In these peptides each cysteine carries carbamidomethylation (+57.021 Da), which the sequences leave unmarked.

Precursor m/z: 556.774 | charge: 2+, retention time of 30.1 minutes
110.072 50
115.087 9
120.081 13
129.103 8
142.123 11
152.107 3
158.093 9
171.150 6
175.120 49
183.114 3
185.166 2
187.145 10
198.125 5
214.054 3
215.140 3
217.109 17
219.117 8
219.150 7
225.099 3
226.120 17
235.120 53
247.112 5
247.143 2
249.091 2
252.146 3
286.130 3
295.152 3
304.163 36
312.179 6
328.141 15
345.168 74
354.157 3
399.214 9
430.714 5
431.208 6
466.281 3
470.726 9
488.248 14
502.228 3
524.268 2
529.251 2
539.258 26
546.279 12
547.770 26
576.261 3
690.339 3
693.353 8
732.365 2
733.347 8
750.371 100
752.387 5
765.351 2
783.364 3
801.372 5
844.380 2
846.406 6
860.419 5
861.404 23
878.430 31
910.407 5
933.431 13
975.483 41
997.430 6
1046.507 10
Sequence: HPQGFFSHR (confidence 99%)
Intensity explained: 71%; Cleavages seen: 8 of 8; From protein: THO complex subunit 5 (THOC5, Q13769); Position in protein: 675-683; Measured neutral mass: 1111.533 Da; Residues the ladder does not order: none
Peak annotations: y6 750.371; b3-H2O 345.168; b2 235.120; H immonium 110.072; y1 175.120; y8 975.483; y7 878.430; parent-H2O²⁺ 547.770; y7-NH3 861.404; b2-H2O 217.109; internal PQ 226.120; y8²⁺ 488.248; F immonium 120.081; y4 546.279; y3 399.214; y1-NH3 158.093; y5 693.353; y6-NH3 733.347; y7-NH3²⁺ 431.208; y2 312.179; y7-H2O²⁺ 430.714; y7-H2O 860.419; internal PQ-CO 198.125; b7 801.372; b7-H2O 783.364; internal SH 225.099; y2-NH3 295.152; y4-NH3 529.251; y6-H2O 732.365

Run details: The sample was sourced from Homo sapiens. Precursor fragmentation: HCD.